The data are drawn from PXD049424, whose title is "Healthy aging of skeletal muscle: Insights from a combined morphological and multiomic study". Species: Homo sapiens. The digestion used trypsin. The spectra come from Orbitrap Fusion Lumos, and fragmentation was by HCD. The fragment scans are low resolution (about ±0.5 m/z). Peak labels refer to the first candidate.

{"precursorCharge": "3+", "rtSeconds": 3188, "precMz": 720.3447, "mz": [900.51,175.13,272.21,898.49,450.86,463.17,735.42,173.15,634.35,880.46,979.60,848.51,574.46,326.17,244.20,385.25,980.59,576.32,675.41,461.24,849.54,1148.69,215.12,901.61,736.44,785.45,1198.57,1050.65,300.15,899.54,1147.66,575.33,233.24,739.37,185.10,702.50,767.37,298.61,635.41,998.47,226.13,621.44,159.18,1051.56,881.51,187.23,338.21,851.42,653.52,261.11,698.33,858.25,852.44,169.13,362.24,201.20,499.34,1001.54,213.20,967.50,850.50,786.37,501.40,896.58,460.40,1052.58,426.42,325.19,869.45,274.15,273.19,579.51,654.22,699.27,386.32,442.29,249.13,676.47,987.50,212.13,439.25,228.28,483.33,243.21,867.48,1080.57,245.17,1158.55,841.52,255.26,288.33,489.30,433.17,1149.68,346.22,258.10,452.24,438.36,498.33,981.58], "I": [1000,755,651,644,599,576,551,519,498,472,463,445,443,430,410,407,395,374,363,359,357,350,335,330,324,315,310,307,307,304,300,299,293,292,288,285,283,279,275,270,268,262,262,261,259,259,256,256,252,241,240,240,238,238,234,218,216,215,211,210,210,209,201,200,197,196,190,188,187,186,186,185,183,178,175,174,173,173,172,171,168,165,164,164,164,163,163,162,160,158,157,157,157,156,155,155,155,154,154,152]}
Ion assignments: 900.51: y7, 175.13: y1, 898.49: b8, 450.86: y7++, 463.17: y3, 634.35: y16+++, 880.46: b8-H2O, 326.17: y2, 576.32: y4, 675.41: y5, 901.61: y7 isotope, 785.45: b7 or y6-H2O, 300.15: b3-NH3, 899.54: b8 isotope, 767.37: b7-H2O, 881.51: b8-H2O isotope, 338.21: y5++, 698.33: b6, 1001.54: y8, 501.40: y8++, 676.47: y5 isotope, 1158.55: b10, 489.30: b9-H2O++, 498.33: b9++
Best candidate: MQGHMISLPYTPQVIHC[+47.9847]R
P(correct): 90%
Modifications: trioxidation on C17; Monoisotopic mass: 2158.0122 Da; Precursor error: +0.0 ppm; Cleavages seen: 11 of 17; Protein match: Nebulin (NEB, P20929); Location: 6764-6781; Residues whose order the peaks leave open: M1-Q2, G3-I6, S7-L8, P12-Q13